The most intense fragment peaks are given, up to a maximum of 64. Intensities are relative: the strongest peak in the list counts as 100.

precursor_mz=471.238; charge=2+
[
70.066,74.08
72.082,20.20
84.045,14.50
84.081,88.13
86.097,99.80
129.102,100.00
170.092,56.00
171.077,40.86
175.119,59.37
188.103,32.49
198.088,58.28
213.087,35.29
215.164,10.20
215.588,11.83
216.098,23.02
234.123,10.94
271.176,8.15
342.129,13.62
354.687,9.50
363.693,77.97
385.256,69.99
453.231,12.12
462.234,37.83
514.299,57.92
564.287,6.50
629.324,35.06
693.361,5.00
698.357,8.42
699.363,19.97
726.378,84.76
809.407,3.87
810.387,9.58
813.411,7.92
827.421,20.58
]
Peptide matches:
#1 QSPDEPLR (99%)
Modified residues: none | Calculated mass: 940.4614 Da | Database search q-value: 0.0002 | Protein: TAR DNA-binding protein 43 (Tardbp, Q921F2) | Precursor neutral mass: 940.461 Da | Residues whose order the peaks leave open: P6-L7
Annotated peaks: 70.066 is immonium P | 84.045 is immonium E-H2O | 86.097 is immonium L/I | 175.119 is y1 | 188.103 is a2 | 198.088 is b2-H2O | 213.087 is internal PD | 216.098 is b2 | 271.176 is y2-NH3 | 342.129 is internal PDE | 354.687 is y6-H2O^2 | 363.693 is y6^2 | 385.256 is y3 | 462.234 is precursor-H2O^2 | 514.299 is y4 | 629.324 is y5 | 726.378 is y6 | 813.411 is y7

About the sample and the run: Derived from Mus musculus. Experimental condition: material: nuclear extract; extract: GFP-trap immunoprecipitate. The enzyme used for digestion was trypsin. Peptides were fragmented with HCD and the spectra were recorded on Q Exactive HF-X.